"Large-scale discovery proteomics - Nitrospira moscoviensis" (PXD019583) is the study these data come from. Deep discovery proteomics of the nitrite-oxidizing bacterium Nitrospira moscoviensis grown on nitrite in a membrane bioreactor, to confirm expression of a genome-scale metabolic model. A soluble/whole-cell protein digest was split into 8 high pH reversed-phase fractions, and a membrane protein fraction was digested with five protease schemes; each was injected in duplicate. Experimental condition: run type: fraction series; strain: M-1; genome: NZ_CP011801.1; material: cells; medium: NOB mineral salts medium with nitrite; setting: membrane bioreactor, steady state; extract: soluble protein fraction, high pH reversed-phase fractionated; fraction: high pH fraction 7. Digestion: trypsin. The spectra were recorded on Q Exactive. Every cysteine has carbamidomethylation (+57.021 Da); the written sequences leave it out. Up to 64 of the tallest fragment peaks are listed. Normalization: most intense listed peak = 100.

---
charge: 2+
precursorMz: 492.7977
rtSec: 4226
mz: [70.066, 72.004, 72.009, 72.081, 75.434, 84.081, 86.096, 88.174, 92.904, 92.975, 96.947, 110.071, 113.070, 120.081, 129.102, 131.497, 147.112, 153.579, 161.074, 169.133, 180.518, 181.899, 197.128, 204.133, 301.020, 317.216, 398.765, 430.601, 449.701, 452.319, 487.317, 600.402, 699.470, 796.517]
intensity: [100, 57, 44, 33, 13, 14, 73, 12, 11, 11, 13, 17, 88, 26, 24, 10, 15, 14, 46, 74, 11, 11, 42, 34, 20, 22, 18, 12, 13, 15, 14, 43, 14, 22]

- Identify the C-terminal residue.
  K, that is, lysine.

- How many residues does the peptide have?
  The peptide has 10 residues.

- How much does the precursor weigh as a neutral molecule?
  The neutral mass is 983.581 Da, from (m/z − 1.00728) × 2.

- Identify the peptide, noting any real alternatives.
  GMPVLGILGK (confident, 99%)

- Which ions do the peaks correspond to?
  70.066: Imm-P, 169.133: PV-CO internal, 86.096: Imm-L/I, 161.074: a(2)+, 600.402: y(6)+, 197.128: PV internal, 204.133: y(2)+, 72.081: Imm-V, 129.102: y(1)-H2O+, 796.517: y(8)+, 317.216: y(3)+, 398.765: y(8)++, 147.112: y(1)+, 487.317: y(5)+, 699.470: y(7)+, 84.081: Imm-K-NH3

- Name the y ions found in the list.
  y1, y2, y3, y5, y6, y7 and y8.